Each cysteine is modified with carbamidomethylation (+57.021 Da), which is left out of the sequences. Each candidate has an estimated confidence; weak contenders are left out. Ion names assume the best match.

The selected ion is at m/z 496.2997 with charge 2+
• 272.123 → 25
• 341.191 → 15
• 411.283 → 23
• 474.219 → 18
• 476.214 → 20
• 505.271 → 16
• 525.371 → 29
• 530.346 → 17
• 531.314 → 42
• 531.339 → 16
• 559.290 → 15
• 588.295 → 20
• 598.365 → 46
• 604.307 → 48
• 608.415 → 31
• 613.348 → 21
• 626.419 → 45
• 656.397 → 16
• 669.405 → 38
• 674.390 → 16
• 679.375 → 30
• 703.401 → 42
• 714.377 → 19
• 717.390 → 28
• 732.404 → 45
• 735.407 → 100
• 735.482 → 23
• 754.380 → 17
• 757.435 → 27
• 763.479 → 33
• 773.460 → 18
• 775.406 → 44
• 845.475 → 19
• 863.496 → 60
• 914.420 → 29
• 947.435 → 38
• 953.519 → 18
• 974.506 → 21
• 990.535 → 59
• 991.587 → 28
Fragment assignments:
ion	m/z
y5	531.314
y7	735.407
y8	863.496
b7	732.404
b8	845.475
y7-H2O	717.390
prec	991.587
int AEA	272.123
Putative IDs: {"KKGFAEAIK": 0.99}
Modified residues: none; Precursor error: -1.4 ppm; Bonds covered: 5 of 8; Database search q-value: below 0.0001; Species: Escherichia coli; Order not fixed by the main ion series: G3-F4, A5-A7

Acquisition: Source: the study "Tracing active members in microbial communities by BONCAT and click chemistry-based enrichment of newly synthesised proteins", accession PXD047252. Species in the dataset: Saccharomyces cerevisiae and Escherichia coli str. K-12 substr. W3110. Sample details: extract: newly synthesised protein eluate (amino acid-blocked streptavidin beads). For digestion, trypsin was used. The instrument was Bruker Daltonics timsTOF series.